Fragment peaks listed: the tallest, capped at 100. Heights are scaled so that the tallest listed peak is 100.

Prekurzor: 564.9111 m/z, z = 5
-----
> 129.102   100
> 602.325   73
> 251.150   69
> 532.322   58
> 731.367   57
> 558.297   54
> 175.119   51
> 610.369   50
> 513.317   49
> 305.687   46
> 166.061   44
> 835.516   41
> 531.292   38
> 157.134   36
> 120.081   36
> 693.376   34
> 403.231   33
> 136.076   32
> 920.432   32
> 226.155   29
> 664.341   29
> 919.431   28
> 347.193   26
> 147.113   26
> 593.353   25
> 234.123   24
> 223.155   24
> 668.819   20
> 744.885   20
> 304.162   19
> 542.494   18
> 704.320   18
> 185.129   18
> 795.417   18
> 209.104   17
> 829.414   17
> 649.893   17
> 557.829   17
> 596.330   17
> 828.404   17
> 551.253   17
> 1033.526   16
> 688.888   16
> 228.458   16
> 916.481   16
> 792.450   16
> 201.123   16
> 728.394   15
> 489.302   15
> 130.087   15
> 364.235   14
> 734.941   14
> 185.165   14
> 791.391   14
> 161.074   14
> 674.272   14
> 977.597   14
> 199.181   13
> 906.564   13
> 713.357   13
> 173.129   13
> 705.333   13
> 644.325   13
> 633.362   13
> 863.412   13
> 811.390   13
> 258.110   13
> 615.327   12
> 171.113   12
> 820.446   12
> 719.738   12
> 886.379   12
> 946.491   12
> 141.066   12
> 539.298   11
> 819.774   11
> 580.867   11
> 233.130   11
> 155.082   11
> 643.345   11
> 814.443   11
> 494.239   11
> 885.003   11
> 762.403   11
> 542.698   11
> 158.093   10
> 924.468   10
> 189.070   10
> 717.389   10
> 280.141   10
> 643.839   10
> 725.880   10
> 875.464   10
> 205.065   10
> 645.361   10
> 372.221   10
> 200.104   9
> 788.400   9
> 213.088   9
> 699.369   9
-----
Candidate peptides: {"IHIGENPYKNADGLIAHAAPKPPQLR": "99%"}
Molecular formula: C127H202N38O35
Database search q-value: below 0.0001
Protein: Zinc finger protein 629 (ZNF629, Q9UEG4)
Position in protein: 590-615
Organism: Homo sapiens
Observed mass: 2819.519 Da
Order not shown by the fragments: I1-H2, G4-N6, P7-Y8, N10-A11, P20-K21, P23-L25
Peak labels: 136.08 -> imm Y | 158.09 -> y1-NH3 | 175.12 -> y1 | 223.16 -> a2 | 251.15 -> b2 | 280.14 -> internal AHA | 305.69 -> y5²⁺ | 364.24 -> b3 | 372.22 -> y10³⁺ | 489.30 -> y9²⁺ | 513.32 -> y4 | 557.83 -> y10²⁺ | 593.35 -> y11²⁺ | 610.37 -> y5 | 615.33 -> b17³⁺ | 649.89 -> y12²⁺ | 664.34 -> b6 | 705.33 -> b13²⁺ | 719.74 -> y20³⁺ | 734.94 -> y14²⁺ | 792.45 -> y15²⁺ | 819.77 -> y23³⁺ | 835.52 -> y7 | 885.00 -> y17²⁺ | 906.56 -> y8 | 924.47 -> b8 | 977.60 -> y9 | 1033.53 -> b20-NH3²⁺
Probable co-eluting peptide: ALQEESLGMEAQVER, 3+, precursor 563.94. Ions: 185.13 -> b2 | 304.16 -> y2 | 403.23 -> y3 | 531.29 -> y4 | 602.33 -> y5 | 731.37 -> y6 | 919.43 -> y8

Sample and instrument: The biological source of the sample is Homo sapiens. Recorded for this sample: strain: HEK-293T; material: nuclear extract; extract: mNeonGreen-Trap immunoprecipitation. The protein sample was treated with trypsin for digestion. Fragmentation was carried out by HCD, with Orbitrap Exploris 480 as the instrument.